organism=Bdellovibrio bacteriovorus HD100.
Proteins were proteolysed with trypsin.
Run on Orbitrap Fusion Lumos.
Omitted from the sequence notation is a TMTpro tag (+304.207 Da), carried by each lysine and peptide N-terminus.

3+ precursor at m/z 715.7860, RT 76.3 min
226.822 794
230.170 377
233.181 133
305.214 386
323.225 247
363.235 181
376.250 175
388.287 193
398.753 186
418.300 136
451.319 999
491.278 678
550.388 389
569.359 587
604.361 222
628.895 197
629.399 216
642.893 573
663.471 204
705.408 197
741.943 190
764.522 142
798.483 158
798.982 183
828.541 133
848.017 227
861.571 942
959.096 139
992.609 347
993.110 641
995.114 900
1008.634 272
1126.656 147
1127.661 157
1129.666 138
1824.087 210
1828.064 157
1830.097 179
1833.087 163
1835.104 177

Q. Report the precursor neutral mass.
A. With 1.00728 as the proton mass, (m/z − 1.00728) × 3 = 2144.336 Da.

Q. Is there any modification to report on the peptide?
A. Modifications to report: none.

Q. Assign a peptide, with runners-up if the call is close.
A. {"ADITKFPTLVK": "99%"}

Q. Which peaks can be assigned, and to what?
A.
451.32	y(1)
861.57	y(5)
491.28	b(2)
569.36	b(5) 2+
642.89	b(6) 2+
550.39	y(2)
305.21	cleaved tag
1008.63	y(6)
848.02	b(10) 2+
604.36	b(3)
663.47	y(3)
705.41	b(4)
741.94	b(8) 2+
798.98	b(9) 2+ M+1
376.25	b(1)
798.48	b(9) 2+
764.52	y(4)

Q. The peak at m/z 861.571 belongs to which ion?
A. The ion at m/z 861.571 is y(5), corresponding to the last 5 residues (PTLVK), charge 1+.

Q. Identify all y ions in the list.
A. y1, y2, y3, y4, y5 and y6.

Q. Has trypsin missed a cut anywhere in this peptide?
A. Missed after K5; count 1.

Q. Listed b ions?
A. b1, b2, b3, b4, b5, b6, b8, b9 and b10.